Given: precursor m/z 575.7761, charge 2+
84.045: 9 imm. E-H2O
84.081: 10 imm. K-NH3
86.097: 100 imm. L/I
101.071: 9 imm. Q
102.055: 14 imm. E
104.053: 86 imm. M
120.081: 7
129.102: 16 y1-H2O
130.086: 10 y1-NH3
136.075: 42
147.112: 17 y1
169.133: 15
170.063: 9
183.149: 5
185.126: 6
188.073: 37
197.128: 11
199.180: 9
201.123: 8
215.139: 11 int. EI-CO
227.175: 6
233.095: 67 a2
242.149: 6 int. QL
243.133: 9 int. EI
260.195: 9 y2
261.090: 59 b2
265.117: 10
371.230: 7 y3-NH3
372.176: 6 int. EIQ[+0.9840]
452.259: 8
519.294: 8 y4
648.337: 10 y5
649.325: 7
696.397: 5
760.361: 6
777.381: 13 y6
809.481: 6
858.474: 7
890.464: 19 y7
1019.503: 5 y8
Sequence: MEIQ[+0.9840]EMQLK, probability 0.50; else MELQ[+0.9840]EMQLK, probability 0.50
The sequence fits with Ile and with Leu.
Measured neutral mass: 1149.538 Da

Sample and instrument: The sample originates from Homo sapiens. The sample: method: SILAC spike-in standard, Q Exactive LC-MS/MS. Protein digestion was performed with trypsin. Fragmentation used: HCD.